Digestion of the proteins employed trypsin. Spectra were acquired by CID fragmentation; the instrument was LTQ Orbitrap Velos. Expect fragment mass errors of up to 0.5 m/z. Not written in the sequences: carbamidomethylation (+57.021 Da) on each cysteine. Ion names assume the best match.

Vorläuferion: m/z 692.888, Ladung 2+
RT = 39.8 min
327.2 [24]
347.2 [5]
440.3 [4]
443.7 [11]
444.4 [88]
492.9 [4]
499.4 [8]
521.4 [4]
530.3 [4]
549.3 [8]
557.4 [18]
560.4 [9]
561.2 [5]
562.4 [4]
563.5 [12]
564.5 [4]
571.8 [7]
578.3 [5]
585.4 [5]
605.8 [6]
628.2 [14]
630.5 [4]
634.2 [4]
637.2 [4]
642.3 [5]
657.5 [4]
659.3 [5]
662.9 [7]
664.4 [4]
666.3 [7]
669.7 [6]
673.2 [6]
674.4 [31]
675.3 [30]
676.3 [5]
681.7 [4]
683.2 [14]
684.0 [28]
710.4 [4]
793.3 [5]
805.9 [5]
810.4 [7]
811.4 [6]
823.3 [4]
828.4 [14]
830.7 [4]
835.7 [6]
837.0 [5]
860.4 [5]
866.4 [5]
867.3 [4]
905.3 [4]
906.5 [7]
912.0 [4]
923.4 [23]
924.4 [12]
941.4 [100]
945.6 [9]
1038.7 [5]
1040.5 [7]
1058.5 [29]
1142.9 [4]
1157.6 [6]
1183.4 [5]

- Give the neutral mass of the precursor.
  1383.761 Da, calculated as (m/z − 1.00728) × 2.

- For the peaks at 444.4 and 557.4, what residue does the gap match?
  It works out to 113.0, which fits leucine or isoleucine (L/I) (residue mass 113.1).

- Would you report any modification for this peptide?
  No reportable modification.

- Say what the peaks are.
  - 327.2: b3+
- 347.2: y3+
- 440.3: b4+
- 444.4: y4+
- 557.4: y5+
- 628.2: y6+
- 684.0: precursor-H2O++
- 810.4: b8-H2O+
- 828.4: b8+
- 923.4: b9-H2O+
- 924.4: b9-H2O+ 13C
- 941.4: b9+
- 945.6: y9+
- 1038.7: b10+
- 1040.5: y10-H2O+
- 1058.5: y10+
- 1157.6: y11+

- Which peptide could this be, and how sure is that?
  NLVLDTTAIPAEK
P(correct): 99%